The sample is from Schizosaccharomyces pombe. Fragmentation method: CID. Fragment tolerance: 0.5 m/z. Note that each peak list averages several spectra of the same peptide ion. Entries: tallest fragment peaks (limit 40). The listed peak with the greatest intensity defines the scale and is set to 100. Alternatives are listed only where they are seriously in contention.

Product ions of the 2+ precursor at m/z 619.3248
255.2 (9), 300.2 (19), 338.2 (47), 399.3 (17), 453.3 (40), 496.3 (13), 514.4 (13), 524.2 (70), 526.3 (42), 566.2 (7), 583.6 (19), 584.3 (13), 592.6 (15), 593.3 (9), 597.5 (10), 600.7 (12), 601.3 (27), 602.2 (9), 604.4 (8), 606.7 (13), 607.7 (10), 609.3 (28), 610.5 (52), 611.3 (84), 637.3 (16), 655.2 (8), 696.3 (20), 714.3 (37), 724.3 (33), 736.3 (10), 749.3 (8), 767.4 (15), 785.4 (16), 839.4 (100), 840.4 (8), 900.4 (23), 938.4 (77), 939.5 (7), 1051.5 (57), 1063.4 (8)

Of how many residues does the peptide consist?
The peptide has 11 residues.

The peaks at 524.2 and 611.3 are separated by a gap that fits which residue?
It works out to 87.1, which fits serine (S) (residue mass 87.0).

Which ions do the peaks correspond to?
839.4 -> y(7); 611.3 -> y(5); 938.4 -> y(8); 524.2 -> y(4); 1051.5 -> y(9); 610.5 -> parent-H2O++; 338.2 -> y(2); 526.3 -> y(9)++; 453.3 -> y(3); 714.3 -> b(7); 724.3 -> y(6); 609.3 -> b(6)-H2O; 900.4 -> b(9); 696.3 -> b(7)-H2O; 300.2 -> b(3); 399.3 -> b(4); 785.4 -> b(8); 767.4 -> b(8)-H2O; 514.4 -> b(5); 496.3 -> b(5)-H2O; 593.3 -> y(5)-H2O; 1063.4 -> b(10); 840.4 -> y(7) iso1; 939.5 -> y(8) iso1

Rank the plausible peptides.
SVIVDLSADYR (0.99)

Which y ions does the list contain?
y2, y3, y4, y5, y6, y7, y8 and y9.

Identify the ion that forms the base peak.
At m/z 839.4 the ion is y(7), which denotes the last 7 residues (DLSADYR), charge 1+.

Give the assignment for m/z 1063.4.
What appears at m/z 1063.4 is b(10), namely the first 10 residues (SVIVDLSADY), charge 1+.